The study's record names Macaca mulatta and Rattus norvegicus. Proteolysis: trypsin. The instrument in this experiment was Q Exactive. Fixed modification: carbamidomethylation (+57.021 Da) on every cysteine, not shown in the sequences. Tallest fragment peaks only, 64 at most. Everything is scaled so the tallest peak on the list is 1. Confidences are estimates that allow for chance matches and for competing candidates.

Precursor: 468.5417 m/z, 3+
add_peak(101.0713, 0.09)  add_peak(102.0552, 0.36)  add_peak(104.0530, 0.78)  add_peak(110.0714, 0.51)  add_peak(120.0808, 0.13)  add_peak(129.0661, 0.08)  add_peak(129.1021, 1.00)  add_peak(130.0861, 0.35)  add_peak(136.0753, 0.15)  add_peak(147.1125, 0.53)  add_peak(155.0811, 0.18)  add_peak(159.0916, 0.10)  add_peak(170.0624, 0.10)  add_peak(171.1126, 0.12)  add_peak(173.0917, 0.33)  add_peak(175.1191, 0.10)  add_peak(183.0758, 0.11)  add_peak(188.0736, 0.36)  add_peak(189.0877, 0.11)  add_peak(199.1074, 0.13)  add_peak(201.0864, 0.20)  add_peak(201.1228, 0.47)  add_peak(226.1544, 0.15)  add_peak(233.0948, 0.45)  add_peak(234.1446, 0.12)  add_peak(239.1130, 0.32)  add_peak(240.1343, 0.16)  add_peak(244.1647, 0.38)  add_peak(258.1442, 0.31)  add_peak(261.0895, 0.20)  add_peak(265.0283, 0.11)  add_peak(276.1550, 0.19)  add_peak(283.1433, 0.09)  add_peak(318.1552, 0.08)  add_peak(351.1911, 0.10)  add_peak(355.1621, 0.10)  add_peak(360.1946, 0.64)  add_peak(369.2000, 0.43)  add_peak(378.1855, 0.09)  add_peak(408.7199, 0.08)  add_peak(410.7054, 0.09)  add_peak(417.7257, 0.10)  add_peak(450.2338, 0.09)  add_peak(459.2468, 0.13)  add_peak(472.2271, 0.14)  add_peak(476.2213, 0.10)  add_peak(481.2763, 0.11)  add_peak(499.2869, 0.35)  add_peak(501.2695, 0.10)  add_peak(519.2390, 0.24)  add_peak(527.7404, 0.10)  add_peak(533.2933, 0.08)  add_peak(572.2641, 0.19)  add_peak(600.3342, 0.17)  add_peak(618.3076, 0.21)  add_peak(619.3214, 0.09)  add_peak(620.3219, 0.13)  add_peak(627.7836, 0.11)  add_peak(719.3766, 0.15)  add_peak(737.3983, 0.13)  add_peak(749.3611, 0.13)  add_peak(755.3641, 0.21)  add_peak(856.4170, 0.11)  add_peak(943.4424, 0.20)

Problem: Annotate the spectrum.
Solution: 147.1125 is y1 +K | 276.1550 is y2 +E | 519.2390 is y4 +NE | 618.3076 is y5 +V | 755.3641 is y6 +H | 378.1855 is y6++ | 856.4170 is y7 +T | 943.4424 is y8 +S | 472.2271 is y8++ | 572.2641 is y10++ +AE | 261.0895 is b2 +ME | 129.1021 is y1-H2O | 130.0861 is y1-NH3 | 258.1442 is y2-H2O | 527.7404 is y9-H2O++ | 627.7836 is y11-H2O++ | 233.0948 is a2 | 102.0552 is E immonium | 104.0530 is M immonium | 110.0714 is H immonium

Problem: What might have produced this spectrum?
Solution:
1) MEAESTHVNEEK | 0.99

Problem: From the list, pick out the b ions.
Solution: b2.

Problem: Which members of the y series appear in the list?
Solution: y1, y2, y4, y5, y6, y7, y8 and y10.

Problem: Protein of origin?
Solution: A-kinase anchoring protein 12 (AKAP12, F7FKM0, Macaca mulatta), residues 1346 to 1357; the same sequence is also encoded elsewhere (other genes: 1).

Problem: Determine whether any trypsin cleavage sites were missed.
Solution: Zero missed sites.